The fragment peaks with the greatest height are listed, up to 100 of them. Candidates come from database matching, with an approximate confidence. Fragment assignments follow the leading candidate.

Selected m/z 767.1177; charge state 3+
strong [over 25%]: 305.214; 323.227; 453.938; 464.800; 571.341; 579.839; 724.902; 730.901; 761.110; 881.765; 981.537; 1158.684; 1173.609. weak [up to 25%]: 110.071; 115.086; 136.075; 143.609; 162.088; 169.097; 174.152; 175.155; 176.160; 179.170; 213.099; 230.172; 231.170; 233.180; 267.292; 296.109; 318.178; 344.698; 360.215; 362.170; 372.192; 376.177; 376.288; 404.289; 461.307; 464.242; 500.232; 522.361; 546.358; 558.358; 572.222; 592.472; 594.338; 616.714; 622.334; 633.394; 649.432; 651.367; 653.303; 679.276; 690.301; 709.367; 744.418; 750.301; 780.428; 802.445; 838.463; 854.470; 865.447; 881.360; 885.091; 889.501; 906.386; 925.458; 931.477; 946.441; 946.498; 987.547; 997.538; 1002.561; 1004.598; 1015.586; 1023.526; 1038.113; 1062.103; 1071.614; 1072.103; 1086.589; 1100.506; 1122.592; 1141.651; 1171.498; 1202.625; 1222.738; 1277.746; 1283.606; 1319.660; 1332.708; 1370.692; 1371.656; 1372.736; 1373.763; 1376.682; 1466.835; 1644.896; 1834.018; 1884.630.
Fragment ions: 522.361 -> y2 +AK[TMTpro], 1004.598 -> y7, 1158.684 -> y9 +PG, 579.839 -> y9(2+), 622.334 -> b3 +[TMTpro]-SET, 709.367 -> b4 +S, 1141.651 -> b5 +K[TMTpro], 571.341 -> b5(2+), 889.501 -> b12(2+), 633.394 -> y3-17, 1277.746 -> b7-18, 594.338 -> a3, 761.110 -> p-18(3+), 305.214 -> whole tag
Best candidate: [TMTpro]-SETSK[TMTpro]PGPSGLQAK[TMTpro]
Confidence: 90%
Competing matches: -
Monoisotopic mass: 2298.3365 Da; Matched intensity: 21%; Bonds covered: 5 of 13; Protein match: E3 ubiquitin-protein ligase TRIP12 (TRIP12, Q14669); Location: 285-298; Protein's organism: Homo sapiens; Precursor neutral mass: 2298.331 Da; Residues the ladder does not order: S1-T3, P6-G7, P8-Q12, A13-K14

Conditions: Origin (species): Homo sapiens. Urea lysis, LysC/trypsin digestion, HLB desalting, TMT labelling with a pooled internal standard per batch, high-pH reversed-phase offline fractionation, nano C18 180-min gradient, data-dependent HCD MS/MS on Orbitrap Astral. Sample conditions: run type: fraction series; material: spinal cord tissue; extract: high-pH reversed-phase peptide fraction; fraction: 06. Proteolysis: trypsin. Instrument used: Orbitrap Astral. Fragmentation used: HCD.